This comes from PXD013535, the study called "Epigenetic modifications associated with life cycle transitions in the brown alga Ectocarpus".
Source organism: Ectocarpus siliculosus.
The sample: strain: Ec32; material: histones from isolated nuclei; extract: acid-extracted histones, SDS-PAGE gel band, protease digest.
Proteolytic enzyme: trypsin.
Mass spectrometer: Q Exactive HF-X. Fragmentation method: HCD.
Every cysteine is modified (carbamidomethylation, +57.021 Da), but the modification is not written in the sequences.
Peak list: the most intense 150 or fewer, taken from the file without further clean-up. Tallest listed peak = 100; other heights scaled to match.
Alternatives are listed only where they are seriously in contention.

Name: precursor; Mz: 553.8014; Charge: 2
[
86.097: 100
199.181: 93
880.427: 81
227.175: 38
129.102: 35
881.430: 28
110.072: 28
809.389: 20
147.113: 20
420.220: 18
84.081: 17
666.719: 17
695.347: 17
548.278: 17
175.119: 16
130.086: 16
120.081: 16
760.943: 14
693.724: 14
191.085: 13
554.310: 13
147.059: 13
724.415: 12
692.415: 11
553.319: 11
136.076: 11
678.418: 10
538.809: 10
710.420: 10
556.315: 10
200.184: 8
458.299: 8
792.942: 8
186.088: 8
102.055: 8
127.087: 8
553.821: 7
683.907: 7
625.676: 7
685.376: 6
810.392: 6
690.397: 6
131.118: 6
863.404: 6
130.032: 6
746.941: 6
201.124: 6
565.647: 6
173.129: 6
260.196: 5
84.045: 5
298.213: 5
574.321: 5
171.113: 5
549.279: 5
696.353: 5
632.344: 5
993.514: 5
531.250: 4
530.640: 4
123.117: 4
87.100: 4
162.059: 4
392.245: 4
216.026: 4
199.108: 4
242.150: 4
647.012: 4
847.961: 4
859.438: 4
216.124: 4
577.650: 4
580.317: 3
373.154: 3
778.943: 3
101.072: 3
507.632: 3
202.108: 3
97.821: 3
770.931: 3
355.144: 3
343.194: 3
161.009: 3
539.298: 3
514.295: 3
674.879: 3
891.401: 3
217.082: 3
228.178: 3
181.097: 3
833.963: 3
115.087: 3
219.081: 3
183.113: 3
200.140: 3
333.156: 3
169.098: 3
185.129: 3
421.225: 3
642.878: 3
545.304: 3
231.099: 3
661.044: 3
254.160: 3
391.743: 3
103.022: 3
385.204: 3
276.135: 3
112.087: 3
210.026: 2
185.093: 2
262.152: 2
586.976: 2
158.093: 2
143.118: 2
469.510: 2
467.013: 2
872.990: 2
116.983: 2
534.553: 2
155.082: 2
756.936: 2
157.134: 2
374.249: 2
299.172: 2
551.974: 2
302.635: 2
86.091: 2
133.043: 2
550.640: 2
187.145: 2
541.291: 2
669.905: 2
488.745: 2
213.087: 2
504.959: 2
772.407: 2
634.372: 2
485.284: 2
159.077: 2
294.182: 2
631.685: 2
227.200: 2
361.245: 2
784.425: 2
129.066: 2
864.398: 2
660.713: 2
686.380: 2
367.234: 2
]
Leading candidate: LIANFQGTSR (99%)
Chemical formula: C48H79N15O15 | Monoisotopic mass: 1105.5880 Da | Backbone bonds with an ion: 8 of 9 | Precursor neutral mass: 1105.588 Da | Order not fixed by the main ion series: G7-T8
Ion assignments:
immonium Q-NH3: 84.045
immonium L/I: 86.097
immonium L/I+i: 87.100
immonium Q: 101.072
immonium R-NH3: 112.087
immonium F: 120.081
int(IA-CO): 157.134
y1-NH3: 158.093
int(GT): 159.077
y1: 175.119
int(IA): 185.129
int(AN): 186.088
a2: 199.181
a2+i: 200.184
b2: 227.175
b2+i: 228.178
y2: 262.152
int(FQ): 276.135
b3: 298.213
int(IAN): 299.172
int(ANF): 333.156
y4: 420.220
y4+i: 421.225
y9-NH3^2: 488.745
y5-NH3: 531.250
y5: 548.278
y5+i: 549.279
y6: 695.347
y6+i: 696.353
y7: 809.389
y7+i: 810.392
y8-NH3: 863.404
y8: 880.427
y8+i: 881.430
y9: 993.514